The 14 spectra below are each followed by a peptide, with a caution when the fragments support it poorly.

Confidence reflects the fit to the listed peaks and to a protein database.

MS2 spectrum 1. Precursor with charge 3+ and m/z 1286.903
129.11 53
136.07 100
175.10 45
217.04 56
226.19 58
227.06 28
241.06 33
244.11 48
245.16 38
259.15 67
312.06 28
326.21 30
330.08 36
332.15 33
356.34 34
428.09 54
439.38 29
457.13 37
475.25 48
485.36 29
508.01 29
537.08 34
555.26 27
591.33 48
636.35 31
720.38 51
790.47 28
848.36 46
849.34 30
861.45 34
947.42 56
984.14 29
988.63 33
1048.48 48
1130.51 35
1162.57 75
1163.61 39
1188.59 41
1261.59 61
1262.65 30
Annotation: none
Peptide call: no peptide assigned

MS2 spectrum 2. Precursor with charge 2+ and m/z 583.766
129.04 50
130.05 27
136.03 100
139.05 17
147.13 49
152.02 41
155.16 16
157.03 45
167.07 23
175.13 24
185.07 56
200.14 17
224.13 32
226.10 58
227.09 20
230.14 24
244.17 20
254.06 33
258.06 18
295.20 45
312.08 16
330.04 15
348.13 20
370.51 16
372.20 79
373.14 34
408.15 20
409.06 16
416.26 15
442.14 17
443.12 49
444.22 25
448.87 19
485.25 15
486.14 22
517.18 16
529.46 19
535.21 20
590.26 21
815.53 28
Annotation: [(147.13, "y1 +K"), (372.20, "y3 +PQ"), (443.12, "y4 +A"), (590.26, "y5 +F"), (815.53, "y7 +PQ"), (408.15, "y7^2"), (185.07, "b2 +SP"), (129.04, "y1-H2O"), (258.06, "y2-NH3"), (167.07, "b2-H2O"), (254.06, "b3-H3PO4"), (157.03, "a2"), (535.21, "precursor-H3PO4^2")]
Peptide call: SPS(+79.97)PQFAPQK
Certainty: likely
Also possible: S(+79.97)PSPQFAPQK, unlikely
Too few site-determining ions to place the modification firmly.
Organism: Mus musculus

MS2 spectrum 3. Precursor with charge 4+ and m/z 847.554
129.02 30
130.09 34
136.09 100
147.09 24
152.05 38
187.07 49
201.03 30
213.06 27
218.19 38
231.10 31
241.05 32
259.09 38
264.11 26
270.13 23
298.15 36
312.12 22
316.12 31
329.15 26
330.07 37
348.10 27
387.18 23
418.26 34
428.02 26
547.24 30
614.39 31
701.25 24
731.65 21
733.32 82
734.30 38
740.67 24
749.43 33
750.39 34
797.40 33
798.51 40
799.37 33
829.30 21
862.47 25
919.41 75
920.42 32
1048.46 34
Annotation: none
Peptide call: unidentified

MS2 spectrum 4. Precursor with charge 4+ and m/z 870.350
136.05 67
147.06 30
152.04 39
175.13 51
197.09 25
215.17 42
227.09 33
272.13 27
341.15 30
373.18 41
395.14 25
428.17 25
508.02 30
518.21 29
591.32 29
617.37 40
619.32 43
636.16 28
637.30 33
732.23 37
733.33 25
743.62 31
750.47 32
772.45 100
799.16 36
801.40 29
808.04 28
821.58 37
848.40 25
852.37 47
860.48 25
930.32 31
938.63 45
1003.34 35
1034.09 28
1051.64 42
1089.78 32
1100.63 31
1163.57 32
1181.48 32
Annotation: none
Peptide call: not identified

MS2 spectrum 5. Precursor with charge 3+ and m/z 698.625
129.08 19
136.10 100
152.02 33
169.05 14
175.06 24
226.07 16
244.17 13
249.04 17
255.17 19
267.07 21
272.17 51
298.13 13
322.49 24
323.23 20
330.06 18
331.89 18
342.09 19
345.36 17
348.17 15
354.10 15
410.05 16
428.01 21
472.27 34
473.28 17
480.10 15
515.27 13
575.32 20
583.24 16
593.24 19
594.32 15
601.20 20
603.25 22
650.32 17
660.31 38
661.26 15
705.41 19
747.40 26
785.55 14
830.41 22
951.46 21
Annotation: [(175.06, "y1 +R"), (272.17, "y2 +P"), (472.27, "y4 +SI"), (603.25, "y5 +M"), (660.31, "y6 +G"), (747.40, "y7 +S"), (267.07, "b2 +EH"), (354.10, "b3 +S"), (249.04, "b2-H2O"), (593.24, "b6-H2O"), (583.24, "a6"), (951.46, "b9 or b18-H2O^2"), (661.26, "y6+i")]
Peptide call: EHSGLSPQDDS(+79.97)NSGMSIPR
Certainty: possible
Also possible: EHSGLS(+79.97)PQDDSNSGMSIPR, unlikely
Too few site-determining ions to place the modification firmly.
Organism: Mus musculus

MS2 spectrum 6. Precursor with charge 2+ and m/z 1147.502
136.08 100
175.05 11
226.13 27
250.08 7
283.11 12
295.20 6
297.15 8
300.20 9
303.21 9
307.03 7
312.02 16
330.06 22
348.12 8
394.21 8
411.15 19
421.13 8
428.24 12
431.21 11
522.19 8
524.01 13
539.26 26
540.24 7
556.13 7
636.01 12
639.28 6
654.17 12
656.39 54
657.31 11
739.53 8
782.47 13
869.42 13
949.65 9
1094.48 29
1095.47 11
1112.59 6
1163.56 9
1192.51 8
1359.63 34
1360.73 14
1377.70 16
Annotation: [(175.05, "y1 +R"), (303.21, "y2 +Q"), (431.21, "y3 +Q"), (656.39, "y5 +PQ"), (1095.47, "y9"), (1192.51, "y10 +P"), (1359.63, "y11 +S(+79.97)"), (739.53, "b7"), (639.28, "y5-NH3"), (782.47, "y7-H3PO4"), (869.42, "y8-H3PO4"), (1094.48, "y10-H3PO4"), (657.31, "y5+i"), (1360.73, "y11+i")]
Peptide call: LSPQGQQPVS(+79.97)PQSGS(+79.97)PQQQR
Certainty: possible
Also possible: LS(+79.97)PQGQQPVSPQSGS(+79.97)PQQQR, unlikely
Too few site-determining ions to place the modification firmly.
Organism: Mus musculus

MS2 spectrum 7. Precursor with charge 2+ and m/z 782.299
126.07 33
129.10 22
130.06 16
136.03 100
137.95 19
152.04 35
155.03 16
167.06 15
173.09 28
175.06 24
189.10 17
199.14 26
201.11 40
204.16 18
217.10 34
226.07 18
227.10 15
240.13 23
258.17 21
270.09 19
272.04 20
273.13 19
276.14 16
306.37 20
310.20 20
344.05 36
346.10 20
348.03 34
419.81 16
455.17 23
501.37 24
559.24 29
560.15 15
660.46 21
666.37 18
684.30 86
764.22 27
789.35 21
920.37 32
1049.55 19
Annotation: [(201.11, "b2 +AE"), (129.10, "y1-H2O"), (344.05, "y4-H3PO4"), (559.24, "y6-H3PO4"), (660.46, "y7-H3PO4"), (789.35, "y8-H3PO4"), (920.37, "y9-H3PO4"), (1049.55, "y10-H3PO4"), (270.09, "b3-H2O"), (173.09, "a2")]
Peptide call: AESEEMETSQAGS(+79.97)K
Certainty: likely
Also possible: AESEEMETS(+79.97)QAGSK, unlikely
Too few site-determining ions to place the modification firmly.
Organism: Mus musculus

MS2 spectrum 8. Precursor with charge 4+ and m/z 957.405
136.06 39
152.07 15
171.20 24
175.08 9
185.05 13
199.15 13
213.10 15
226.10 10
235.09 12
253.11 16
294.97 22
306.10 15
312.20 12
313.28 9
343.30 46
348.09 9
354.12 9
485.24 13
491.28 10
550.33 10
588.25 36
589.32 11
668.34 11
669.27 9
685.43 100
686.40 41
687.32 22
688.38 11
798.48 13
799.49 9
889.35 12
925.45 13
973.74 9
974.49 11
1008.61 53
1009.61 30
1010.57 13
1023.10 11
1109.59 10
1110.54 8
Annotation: none
Peptide call: no peptide assigned

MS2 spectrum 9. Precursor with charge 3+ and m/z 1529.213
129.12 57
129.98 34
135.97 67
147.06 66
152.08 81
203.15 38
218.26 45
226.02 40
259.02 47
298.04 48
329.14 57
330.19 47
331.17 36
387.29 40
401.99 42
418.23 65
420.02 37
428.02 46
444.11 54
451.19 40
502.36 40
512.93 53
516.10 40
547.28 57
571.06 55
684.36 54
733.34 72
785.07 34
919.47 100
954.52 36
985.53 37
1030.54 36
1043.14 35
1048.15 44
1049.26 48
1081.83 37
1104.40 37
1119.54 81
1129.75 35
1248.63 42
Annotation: none
Peptide call: unidentified

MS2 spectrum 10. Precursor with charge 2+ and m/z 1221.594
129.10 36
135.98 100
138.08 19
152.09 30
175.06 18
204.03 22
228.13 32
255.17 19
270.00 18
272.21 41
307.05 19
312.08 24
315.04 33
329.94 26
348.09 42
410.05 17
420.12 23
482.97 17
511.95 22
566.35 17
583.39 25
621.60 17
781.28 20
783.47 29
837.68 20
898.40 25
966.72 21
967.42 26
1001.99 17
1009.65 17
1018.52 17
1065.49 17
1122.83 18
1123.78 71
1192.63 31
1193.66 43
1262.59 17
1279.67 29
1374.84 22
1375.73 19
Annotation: none
Peptide call: not identified

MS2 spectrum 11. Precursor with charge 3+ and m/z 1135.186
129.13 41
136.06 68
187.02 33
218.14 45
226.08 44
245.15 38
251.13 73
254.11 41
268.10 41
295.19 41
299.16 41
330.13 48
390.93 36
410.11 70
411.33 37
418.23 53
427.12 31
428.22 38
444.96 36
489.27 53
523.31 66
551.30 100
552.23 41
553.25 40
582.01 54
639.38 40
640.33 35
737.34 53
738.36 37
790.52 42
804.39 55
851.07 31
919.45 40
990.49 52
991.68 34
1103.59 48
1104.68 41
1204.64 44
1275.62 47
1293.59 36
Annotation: none
Peptide call: no reliable match

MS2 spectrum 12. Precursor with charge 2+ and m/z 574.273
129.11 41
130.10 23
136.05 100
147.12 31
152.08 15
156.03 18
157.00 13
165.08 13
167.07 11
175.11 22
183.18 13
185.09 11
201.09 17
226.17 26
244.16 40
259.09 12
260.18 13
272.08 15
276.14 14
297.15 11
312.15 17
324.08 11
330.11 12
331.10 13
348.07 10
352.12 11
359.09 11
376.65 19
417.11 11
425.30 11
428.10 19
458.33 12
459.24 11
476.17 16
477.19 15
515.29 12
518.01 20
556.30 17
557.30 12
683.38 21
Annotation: [(147.12, "y1 +K"), (244.16, "y2 +P"), (331.10, "y3 +S"), (428.10, "y4 +P"), (515.29, "y5 +S"), (683.38, "y7 +PA"), (129.11, "y1-H2O"), (226.17, "y2-H2O"), (183.18, "a2")]
Peptide call: LPSS(+79.97)PASPSPK
Certainty: probable
Also possible: LPS(+79.97)SPASPSPK, unlikely
Too few site-determining ions to place the modification firmly.
Organism: Mus musculus

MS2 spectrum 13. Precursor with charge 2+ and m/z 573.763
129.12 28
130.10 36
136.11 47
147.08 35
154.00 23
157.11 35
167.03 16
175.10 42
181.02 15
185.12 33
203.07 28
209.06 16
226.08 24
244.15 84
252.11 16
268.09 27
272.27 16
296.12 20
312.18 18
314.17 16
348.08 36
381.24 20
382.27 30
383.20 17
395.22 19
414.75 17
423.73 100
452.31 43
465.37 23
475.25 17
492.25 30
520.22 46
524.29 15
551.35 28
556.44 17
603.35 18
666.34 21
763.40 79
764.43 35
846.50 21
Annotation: [(147.08, "y1 +K"), (244.15, "y2 +P"), (381.24, "y3 +H"), (452.31, "y4 +A"), (551.35, "y5 +V"), (666.34, "y6 +D"), (763.40, "y7 +P"), (382.27, "y7^2"), (203.07, "b2 +TT"), (129.12, "y1-H2O"), (130.10, "y1-NH3"), (226.08, "y2-H2O"), (846.50, "y8-H3PO4"), (423.73, "y8-H3PO4^2"), (185.12, "b2-H2O"), (175.10, "a2"), (764.43, "y7+i")]
Peptide call: TTT(+79.97)PDVAHPK
Certainty: confident
Organism: Mus musculus

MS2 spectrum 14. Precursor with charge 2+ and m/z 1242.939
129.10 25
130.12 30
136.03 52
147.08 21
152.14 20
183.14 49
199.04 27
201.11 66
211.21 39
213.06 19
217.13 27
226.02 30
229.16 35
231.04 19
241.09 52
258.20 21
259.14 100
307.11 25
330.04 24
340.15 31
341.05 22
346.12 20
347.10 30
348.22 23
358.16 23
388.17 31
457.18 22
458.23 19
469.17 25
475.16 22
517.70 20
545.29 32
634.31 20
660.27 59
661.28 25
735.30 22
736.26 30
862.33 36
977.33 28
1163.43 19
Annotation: none
Peptide call: no confident match

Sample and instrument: Sample origin: Mus musculus. The peptides were measured on Orbitrap Fusion Lumos. Fragment tolerance: 0.5 m/z.